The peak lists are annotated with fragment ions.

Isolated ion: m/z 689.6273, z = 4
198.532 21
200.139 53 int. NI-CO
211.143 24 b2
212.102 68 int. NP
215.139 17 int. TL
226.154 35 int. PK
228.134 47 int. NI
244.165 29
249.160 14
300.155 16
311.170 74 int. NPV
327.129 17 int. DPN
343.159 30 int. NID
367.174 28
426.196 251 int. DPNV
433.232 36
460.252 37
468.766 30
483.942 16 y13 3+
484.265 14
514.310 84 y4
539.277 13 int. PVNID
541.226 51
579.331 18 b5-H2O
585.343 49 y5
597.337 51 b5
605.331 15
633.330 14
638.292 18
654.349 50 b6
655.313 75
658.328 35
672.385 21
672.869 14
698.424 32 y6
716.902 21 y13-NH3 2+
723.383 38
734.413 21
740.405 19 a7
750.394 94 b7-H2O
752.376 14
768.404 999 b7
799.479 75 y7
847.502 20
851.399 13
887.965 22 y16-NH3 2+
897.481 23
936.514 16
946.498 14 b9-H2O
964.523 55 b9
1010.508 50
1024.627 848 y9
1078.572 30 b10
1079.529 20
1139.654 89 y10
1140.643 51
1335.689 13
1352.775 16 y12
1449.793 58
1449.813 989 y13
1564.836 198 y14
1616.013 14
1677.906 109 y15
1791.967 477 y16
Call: IPWTVGNPVNIDPNVDPKTLAPNKR (confident)
Cleavages seen: 15 of 24
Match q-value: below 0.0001
Species: Sordaria macrospora
Measured neutral mass: 2754.480 Da
Order not shown by the fragments: I1-P2, W3-V5, P8-V9, N14-V15, P17-K18, P22-R25

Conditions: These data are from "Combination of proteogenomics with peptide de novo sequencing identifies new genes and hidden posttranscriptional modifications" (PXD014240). Taxonomy: Sordaria macrospora. Conditions of this sample: strain: R19027 (wild type); genotype: wild type; genome: PRJNA391581; material: mycelium; time: 7 days; medium: BMM liquid medium; method: trypsin digestion, pH 8. The proteins had been digested by trypsin.